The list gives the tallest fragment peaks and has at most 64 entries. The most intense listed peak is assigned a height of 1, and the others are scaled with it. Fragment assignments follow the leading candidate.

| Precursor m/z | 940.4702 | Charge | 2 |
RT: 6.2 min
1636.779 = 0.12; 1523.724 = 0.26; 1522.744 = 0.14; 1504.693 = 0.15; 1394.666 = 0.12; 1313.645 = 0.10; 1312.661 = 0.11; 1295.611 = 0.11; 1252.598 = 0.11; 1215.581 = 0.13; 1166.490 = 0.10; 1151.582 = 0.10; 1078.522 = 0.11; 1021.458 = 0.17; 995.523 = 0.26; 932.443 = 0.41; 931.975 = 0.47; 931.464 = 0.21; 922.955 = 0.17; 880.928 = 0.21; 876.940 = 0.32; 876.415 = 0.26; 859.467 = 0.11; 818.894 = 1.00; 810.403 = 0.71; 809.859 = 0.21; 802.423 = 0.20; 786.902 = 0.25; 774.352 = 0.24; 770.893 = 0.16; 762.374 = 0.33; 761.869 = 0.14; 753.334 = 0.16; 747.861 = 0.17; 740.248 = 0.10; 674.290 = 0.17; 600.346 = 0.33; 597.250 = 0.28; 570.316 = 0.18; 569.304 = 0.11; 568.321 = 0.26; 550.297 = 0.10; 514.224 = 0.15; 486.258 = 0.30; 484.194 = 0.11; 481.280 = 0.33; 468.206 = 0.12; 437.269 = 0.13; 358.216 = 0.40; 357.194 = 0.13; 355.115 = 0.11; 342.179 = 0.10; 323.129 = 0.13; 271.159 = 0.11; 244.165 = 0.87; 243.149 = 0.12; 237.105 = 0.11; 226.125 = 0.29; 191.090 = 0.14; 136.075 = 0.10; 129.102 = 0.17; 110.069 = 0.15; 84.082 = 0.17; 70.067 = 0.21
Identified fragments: y2 244.165, y3 358.216, y5 600.346, y8 1021.458, y9 1078.522, y10 1215.581, y11 1312.661, b2 271.159, b4 481.280, b5 568.321, b7 802.423, b8 859.467, b10 1151.582, b12 1394.666, b13 1522.744, b13++ 761.869, b14 1636.779, b14++ 818.894, y1-H2O 129.102, y11-NH3 1295.611, y13-H2O++ 747.861, b5-H2O 550.297, b13-H2O 1504.693, b13-NH3++ 753.334, b14-H2O++ 809.859, b14-NH3++ 810.403, a2 243.149, parent-H2O++ 931.464, parent-NH3++ 931.975, int NKN 357.194, imm(P) 70.067, imm(K-NH3) 84.082, imm(H) 110.069, imm(Y) 136.075, y11 isotope 1313.645
Best candidate: RNPISPHGYEENKNPK - 99%
Formula: C81H126N26O26; Monoisotopic mass: 1878.9337 Da; Precursor mass error: -4.2 ppm; Taxon: Apis mellifera; Measured neutral mass: 1878.926 Da; Residues the ladder does not order: R1-N2, P3-I4, Y9-E10, P15-K16

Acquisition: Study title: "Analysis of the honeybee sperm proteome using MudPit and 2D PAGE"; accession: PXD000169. Sampled organism(s): Apis mellifera. Recorded for this sample: material: sperm; time: adult male, 2-3 weeks after emergence; method: MudPIT, strong cation exchange then C18, Agilent QTOF. Proteolytic enzyme: trypsin.